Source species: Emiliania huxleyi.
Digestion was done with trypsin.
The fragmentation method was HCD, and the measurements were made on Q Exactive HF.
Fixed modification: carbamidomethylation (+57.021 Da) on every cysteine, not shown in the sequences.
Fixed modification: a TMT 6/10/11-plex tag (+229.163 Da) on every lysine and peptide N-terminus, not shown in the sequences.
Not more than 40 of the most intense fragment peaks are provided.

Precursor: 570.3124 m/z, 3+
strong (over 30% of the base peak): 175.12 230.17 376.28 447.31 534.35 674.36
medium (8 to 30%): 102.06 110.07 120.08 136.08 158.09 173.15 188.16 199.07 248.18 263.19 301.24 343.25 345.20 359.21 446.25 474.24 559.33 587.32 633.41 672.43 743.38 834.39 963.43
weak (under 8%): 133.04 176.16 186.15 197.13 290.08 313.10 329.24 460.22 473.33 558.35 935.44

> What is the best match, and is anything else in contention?
ESLDCEIVSAK, confident, 99%

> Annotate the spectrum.
102.06 is immonium E | 133.04 is immonium C(cam) | 230.17 is whole tag | 290.08 is internal CE | 359.21 is b1 | 376.28 is y1 | 446.25 is b2 | 447.31 is y2 | 534.35 is y3 | 559.33 is b3 | 633.41 is y4 | 674.36 is b4 | 834.39 is b5 | 935.44 is a6 | 963.43 is b6

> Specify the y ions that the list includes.
y1, y2, y3 and y4.